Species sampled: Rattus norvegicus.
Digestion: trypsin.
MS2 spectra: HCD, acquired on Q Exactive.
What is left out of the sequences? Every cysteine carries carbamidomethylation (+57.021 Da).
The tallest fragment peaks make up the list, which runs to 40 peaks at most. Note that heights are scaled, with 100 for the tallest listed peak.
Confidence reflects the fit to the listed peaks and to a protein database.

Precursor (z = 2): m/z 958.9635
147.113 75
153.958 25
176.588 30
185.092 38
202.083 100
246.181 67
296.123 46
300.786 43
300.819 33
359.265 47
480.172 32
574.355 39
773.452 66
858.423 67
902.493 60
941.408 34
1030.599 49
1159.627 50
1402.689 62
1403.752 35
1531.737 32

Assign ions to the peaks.
147.113  y1
246.181  y2
359.265  y3
574.355  y5
773.452  y7
902.493  y8
1030.599  y9
1159.627  y10
858.423  y15^2
202.083  b2
185.092  int PS

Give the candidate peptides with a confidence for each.
SNPSENEEKEAQSQLVK [0.99]